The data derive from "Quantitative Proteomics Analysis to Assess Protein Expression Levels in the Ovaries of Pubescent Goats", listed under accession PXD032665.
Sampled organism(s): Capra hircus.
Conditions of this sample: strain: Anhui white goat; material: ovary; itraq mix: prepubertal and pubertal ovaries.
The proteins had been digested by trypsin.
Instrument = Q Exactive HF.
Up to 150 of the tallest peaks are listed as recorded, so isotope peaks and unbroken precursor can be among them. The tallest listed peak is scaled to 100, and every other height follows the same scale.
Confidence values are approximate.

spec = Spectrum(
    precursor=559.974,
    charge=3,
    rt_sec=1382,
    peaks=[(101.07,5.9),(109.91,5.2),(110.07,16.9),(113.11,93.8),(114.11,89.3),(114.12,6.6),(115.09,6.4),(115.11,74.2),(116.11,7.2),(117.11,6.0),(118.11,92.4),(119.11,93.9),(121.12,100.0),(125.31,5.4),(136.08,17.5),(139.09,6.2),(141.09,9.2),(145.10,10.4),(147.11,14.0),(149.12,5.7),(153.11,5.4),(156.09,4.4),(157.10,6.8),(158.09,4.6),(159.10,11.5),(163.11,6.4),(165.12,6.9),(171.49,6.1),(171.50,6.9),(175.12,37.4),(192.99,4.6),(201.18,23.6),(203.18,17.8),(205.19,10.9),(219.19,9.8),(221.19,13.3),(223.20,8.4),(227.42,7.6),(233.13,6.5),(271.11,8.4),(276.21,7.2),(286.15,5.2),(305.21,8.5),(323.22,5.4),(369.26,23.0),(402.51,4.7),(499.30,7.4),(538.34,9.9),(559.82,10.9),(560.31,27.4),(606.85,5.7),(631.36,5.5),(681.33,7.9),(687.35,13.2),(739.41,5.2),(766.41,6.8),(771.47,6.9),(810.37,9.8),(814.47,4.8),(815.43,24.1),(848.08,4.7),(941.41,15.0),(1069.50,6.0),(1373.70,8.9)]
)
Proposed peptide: (itraq8)-K(itraq8)METNYQR
Reliability: 98%
PTMs: an iTRAQ 8-plex tag on the N-terminus and an iTRAQ 8-plex tag on K1 | Calculated mass: 1676.9129 Da | Intensity explained: 64% | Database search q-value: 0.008 | Precursor neutral mass: 1676.900 Da
Assignments: 175.12 [y1 +R]; 681.33 [y5]; 810.37 [y6 +E]; 941.41 [y7 +M]; 369.26 [b1 2+ +(itraq8)-K(itraq8)]; 499.30 [b3 2+ +ME]; 606.85 [b5 2+ +TN]; 158.09 [y1-NH3]; 286.15 [y2-NH3]; 101.07 [Q immonium]; 136.08 [Y immonium]; 305.21 [whole tag]; 113.11 [tag reporter]; 114.11 [tag reporter]; 114.12 [tag reporter]; 115.11 [tag reporter]; 116.11 [tag reporter]; 117.11 [tag reporter]; 118.11 [tag reporter]; 119.11 [tag reporter]; 121.12 [tag reporter]